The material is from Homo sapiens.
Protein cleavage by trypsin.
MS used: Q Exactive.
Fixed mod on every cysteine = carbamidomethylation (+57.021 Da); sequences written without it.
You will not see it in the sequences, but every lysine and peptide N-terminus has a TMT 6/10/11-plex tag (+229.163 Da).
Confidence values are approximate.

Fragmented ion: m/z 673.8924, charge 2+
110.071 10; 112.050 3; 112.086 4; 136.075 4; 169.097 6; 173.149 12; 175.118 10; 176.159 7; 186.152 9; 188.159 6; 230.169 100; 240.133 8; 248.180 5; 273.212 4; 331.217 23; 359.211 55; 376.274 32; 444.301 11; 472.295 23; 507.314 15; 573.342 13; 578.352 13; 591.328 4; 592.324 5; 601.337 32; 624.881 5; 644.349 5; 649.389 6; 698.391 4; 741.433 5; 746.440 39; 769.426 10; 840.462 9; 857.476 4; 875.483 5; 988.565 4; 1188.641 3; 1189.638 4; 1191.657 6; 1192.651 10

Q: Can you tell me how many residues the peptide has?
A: Length: 7 residues.

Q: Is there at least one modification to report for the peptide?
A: No, nothing to report.

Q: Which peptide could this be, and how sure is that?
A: EIEICPK [95%]

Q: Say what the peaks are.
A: {"tag ion": 230.17, "b1": 359.21, "y4": 746.44, "b3": 601.34, "y1": 376.27, "a1": 331.22, "b2": 472.30, "a3": 573.34, "a2": 444.30, "y5": 875.48, "y6": 988.57, "y5-H2O": 857.48}